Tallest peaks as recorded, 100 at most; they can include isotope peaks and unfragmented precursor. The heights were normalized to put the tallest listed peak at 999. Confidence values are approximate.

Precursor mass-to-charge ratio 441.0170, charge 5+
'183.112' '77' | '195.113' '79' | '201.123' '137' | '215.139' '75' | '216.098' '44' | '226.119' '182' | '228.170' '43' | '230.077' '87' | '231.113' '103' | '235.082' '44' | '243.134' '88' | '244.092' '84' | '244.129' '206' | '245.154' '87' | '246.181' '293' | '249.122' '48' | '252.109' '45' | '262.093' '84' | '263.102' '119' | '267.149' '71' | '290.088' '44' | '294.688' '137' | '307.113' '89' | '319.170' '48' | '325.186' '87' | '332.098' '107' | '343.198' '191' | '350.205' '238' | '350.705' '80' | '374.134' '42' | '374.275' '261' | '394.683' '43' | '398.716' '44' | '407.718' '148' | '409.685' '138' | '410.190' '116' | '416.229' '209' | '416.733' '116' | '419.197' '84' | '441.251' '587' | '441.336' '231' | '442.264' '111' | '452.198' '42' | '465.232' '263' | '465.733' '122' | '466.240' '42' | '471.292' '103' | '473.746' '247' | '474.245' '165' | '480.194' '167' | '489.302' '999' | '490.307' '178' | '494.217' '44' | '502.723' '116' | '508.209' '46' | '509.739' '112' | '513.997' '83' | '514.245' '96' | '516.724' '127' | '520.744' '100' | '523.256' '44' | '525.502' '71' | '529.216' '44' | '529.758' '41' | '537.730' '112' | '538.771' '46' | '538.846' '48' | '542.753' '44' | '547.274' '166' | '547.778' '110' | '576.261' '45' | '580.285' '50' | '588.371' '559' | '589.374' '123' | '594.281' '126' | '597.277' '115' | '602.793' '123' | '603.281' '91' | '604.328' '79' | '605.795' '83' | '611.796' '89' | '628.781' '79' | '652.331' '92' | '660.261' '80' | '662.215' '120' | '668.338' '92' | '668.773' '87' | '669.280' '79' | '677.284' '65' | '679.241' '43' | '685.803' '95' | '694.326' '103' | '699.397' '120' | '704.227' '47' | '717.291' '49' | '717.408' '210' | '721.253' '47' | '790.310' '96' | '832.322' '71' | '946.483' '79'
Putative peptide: NNHQEDKIEFDNEVDKVK, near certain, 98%
Mods: none
Formula: C93H145N27O35
Monoisotopic mass: 2200.0396 Da
Error: +4.1 ppm
Intensity explained: 57%
Bond coverage: 11 of 17
Source protein: Receptor-type tyrosine-protein phosphatase C (PTPRC, P08575)
Location: 1239-1256
Residues the ladder does not order: N1-Q4, E5-K7, V17-K18
Fragment assignments:
489.302  y4
588.371  y5
246.181  y2
465.232  y8-NH3²⁺
374.275  y3
473.746  y8²⁺
350.205  y6-H2O²⁺
717.408  y6
416.229  y7²⁺
244.129  DK internal
343.198  VDK internal
490.307  y4 M+1
547.274  y9²⁺
474.245  y8²⁺ M+1
407.718  y7-NH3²⁺
294.688  y5²⁺
602.793  y10-H2O²⁺
589.374  y5 M+1
465.733  y8-NH3²⁺ M+1
699.397  y6-H2O
263.102  FD internal
416.733  y7²⁺ M+1
442.264  VDKV internal
547.778  y9²⁺ M+1
471.292  y4-H2O
685.803  b11²⁺
668.338  y11²⁺
603.281  y10-NH3²⁺
611.796  y10²⁺
243.134  IE internal
230.077  DN internal
245.154  y4²⁺
419.197  b10³⁺
244.092  NE internal
350.705  y6-H2O²⁺ M+1
946.483  y8
215.139  IE-CO internal
677.284  b11-NH3²⁺
721.253  b6-NH3
538.771  y9-NH3²⁺
252.109  NH internal
494.217  b4
216.098  NE-CO internal
228.170  y2-H2O

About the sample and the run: The sample comes from Homo sapiens. The study asks which proteins released by acute myeloid leukemia blasts, as soluble secretome or in extracellular vesicles such as exosomes, might mediate apoptosis resistance in the bone marrow microenvironment. This part holds Q Exactive runs of AML exosome preparations. Sample details: material: exosomes (extracellular vesicles) from AML blasts; clinical group: acute myeloid leukemia; method: LC-MS/MS, Q Exactive. For digestion, trypsin was used. Acquired with HCD fragmentation.